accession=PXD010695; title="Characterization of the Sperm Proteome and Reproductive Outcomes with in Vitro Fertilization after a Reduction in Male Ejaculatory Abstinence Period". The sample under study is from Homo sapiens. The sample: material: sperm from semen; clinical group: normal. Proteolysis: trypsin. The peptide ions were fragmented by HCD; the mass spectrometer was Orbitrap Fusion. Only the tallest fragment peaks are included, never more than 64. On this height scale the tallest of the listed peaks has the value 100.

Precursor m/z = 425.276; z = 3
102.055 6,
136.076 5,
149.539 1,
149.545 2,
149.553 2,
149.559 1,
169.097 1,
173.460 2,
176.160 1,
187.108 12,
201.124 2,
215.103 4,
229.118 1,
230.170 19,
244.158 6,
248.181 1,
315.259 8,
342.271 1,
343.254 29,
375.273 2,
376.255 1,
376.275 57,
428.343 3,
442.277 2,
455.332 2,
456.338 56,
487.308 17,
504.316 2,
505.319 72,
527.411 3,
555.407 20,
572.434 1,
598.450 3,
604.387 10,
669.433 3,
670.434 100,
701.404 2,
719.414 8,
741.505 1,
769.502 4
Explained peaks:
m/z 670.434: b4
m/z 505.319: y2
m/z 376.275: y1
m/z 456.338: b2
m/z 343.254: b1
m/z 555.407: b3
m/z 230.170: tag ion
m/z 487.308: y2-H2O
m/z 187.108: internal VD-CO
m/z 604.387: y3
m/z 315.259: a1
m/z 719.414: y4
m/z 244.158: y2-H2O^2+
m/z 102.055: E immonium
m/z 769.502: b5
m/z 215.103: internal VD
m/z 428.343: a2
m/z 527.411: a3
m/z 201.124: internal VE-CO
m/z 701.404: y4-H2O
m/z 229.118: internal VE
m/z 741.505: a5
Leading candidate: (+229.16)-ILVDVEK(+229.16)
Certainty: 0.99
Matched intensity: 93%
Bonds covered: 6 of 6
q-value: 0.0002
Protein: Glycogen phosphorylase, brain form (PYGB, P11216)
Location: 353-359
Taxon: Homo sapiens
Neutral mass: 1272.806 Da